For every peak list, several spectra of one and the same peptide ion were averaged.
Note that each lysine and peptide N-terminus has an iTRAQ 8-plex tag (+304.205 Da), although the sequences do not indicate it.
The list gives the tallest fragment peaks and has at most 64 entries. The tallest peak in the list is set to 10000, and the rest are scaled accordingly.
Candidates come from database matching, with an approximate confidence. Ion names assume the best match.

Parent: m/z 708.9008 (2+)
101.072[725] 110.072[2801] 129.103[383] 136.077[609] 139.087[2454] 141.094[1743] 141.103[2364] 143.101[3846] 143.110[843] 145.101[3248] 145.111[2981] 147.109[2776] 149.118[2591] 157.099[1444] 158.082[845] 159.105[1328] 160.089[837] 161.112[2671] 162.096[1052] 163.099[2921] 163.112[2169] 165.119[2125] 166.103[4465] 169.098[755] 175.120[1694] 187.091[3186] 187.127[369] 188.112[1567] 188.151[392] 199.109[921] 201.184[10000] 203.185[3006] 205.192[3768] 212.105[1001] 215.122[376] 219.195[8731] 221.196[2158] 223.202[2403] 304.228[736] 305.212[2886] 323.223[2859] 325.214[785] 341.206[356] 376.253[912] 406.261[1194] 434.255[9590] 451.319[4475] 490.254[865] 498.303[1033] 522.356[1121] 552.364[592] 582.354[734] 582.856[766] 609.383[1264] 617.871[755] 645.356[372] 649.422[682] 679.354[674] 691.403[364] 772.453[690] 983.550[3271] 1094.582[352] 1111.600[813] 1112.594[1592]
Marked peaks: y(1) +K (451.319) | y(2) +A (522.356) | y(3) +S (609.383) | y(4) +Y (772.453) | y(6) +PN (983.550) | b(1) +E (434.255) | b(3) +PN (645.356) | a(1) (406.261) | immonium Y (136.077) | cleaved tag (305.212)
Putative IDs:
- EPNYSAK, 0.99
Chemical formula: C49[13C]14H101N15[15N]2O19
Monoisotopic mass: 1415.7870 Da
Residues whose order the peaks leave open: P2-N3

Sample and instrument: This one is from Escherichia coli. The fragments were produced by HCD.